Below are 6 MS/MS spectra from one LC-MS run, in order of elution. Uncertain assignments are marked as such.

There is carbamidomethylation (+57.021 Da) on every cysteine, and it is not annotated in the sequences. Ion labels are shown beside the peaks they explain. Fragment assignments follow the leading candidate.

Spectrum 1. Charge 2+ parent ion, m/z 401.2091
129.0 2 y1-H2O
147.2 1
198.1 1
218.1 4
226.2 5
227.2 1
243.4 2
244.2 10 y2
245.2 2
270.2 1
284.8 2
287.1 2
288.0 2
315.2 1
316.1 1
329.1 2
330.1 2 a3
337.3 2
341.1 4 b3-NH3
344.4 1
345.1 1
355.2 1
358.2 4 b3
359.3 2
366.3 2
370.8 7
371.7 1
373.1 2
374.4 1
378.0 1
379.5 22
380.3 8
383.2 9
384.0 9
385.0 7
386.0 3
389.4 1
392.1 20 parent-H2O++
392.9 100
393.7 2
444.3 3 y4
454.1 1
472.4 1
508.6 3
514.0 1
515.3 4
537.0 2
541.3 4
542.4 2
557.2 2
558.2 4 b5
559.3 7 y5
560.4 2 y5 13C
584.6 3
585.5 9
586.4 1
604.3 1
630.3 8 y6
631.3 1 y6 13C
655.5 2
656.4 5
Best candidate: [Carbamyl]-KADAEPK
How sure: 45%
Alternative assignments: K[Carbamyl]ADAEPK - 45%
The peaks do not settle the modification site.
Protein: Pyruvate dehydrogenase E1 component subunit alpha (pdhA, P21881)

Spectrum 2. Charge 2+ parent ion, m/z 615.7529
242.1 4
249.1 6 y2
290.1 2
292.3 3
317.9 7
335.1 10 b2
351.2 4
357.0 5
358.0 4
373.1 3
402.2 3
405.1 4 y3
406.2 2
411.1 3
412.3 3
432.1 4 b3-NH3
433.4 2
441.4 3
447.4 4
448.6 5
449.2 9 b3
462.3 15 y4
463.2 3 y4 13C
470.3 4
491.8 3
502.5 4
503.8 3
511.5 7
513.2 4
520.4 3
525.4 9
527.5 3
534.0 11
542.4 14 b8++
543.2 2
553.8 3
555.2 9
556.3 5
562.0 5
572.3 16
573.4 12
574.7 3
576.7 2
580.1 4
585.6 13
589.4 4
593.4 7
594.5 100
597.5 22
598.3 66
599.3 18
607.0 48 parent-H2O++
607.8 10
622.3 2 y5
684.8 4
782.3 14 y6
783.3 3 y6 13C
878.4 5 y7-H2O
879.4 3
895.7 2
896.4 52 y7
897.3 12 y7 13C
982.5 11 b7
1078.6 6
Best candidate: [Carbamyl]-YKNCCGRTE
How sure: 65%
Alternative assignments: YK[Carbamyl]NCCGRTE - 25%
The peaks do not settle the modification site.
Protein: Protein translocase subunit SecA (secA, P28366)

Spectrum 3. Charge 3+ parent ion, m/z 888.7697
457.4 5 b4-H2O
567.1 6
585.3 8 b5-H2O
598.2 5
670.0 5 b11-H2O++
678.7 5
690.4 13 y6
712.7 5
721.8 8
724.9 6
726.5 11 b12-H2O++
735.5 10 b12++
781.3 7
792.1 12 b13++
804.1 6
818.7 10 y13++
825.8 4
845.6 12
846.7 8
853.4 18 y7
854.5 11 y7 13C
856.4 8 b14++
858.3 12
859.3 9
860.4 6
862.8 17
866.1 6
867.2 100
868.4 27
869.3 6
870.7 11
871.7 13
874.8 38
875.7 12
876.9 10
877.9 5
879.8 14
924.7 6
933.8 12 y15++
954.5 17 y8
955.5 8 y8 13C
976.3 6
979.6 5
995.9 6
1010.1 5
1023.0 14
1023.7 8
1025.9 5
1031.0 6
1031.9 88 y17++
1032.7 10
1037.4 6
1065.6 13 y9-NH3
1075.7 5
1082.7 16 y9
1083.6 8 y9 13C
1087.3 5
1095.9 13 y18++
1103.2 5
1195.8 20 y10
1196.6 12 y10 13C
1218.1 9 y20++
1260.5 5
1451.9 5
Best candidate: ETDEQPVVMRK[Carbamyl]IIQTYQDENGK
How sure: 85%
Alternative assignments: none
Calculated mass: 2663.2861 Da | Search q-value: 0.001 | Protein: Glutamine--fructose-6-phosphate aminotransferase [isomerizing] (glmS, P0CI73)

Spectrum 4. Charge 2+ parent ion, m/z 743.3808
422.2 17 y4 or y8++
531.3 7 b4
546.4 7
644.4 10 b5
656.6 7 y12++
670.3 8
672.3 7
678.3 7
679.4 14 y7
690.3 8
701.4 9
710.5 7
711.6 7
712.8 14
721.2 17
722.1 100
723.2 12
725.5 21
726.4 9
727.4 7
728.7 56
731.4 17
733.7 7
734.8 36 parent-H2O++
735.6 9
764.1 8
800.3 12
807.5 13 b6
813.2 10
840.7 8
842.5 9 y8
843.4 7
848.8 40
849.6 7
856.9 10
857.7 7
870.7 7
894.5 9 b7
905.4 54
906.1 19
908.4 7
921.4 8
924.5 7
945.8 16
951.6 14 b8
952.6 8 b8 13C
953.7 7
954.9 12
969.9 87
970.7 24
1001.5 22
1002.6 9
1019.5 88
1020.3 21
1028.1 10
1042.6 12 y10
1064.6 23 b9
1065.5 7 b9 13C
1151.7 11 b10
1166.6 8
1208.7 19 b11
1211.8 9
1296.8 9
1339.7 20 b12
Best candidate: [Carbamyl]-MLRSLYSGISGMK
How sure: 60%
Alternative assignments: none

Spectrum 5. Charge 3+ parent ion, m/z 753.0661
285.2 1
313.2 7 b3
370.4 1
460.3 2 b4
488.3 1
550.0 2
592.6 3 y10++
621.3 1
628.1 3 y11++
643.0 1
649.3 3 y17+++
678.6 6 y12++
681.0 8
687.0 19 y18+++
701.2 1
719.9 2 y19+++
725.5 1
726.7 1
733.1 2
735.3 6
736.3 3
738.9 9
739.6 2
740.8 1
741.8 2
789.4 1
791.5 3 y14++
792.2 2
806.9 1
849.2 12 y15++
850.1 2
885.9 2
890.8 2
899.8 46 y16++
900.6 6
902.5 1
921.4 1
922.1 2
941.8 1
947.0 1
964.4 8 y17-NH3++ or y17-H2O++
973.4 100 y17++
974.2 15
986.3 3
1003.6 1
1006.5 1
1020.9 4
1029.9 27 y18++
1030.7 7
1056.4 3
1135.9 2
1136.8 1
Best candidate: [Carbamyl]-GVIFTDILTAAREHSDLVEK
How sure: 85%
Alternative assignments: none
Calculated mass: 2256.1750 Da | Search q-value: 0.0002 | Protein: Iron-sulfur cluster assembly protein SufD (sufD, O32165)

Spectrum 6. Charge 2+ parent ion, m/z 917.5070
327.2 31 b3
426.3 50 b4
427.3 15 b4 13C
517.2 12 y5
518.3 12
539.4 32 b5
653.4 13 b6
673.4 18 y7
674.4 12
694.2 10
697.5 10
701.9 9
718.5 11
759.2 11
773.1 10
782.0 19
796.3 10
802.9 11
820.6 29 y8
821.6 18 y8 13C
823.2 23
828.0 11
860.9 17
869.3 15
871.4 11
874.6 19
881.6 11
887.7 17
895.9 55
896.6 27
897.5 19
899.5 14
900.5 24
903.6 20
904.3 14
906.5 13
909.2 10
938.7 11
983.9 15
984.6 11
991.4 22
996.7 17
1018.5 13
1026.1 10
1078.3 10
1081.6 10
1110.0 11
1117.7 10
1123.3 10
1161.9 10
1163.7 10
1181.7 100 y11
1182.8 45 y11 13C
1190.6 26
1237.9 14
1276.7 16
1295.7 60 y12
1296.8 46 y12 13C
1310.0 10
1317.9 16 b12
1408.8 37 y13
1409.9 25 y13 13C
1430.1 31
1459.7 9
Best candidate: [Carbamyl]-GLLVINPTYFGVAADLK
How sure: 85%
Alternative assignments: none
Calculated mass: 1833.0036 Da | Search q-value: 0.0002 | Protein: Arginine decarboxylase (speA, P21885)

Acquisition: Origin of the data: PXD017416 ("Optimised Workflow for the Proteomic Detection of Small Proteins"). Taxon: Bacillus subtilis subsp. subtilis str. 168. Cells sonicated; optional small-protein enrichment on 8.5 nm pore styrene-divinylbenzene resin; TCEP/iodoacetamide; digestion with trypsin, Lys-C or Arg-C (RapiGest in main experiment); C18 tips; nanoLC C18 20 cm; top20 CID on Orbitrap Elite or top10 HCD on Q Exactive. The sample: strain: 168 trp+; material: cells; extract: Lys-C digest; method: LTQ Orbitrap Elite, CID. Protease: trypsin. Peptide fragmentation: CID. MS2 resolution: low (0.5 m/z tolerance).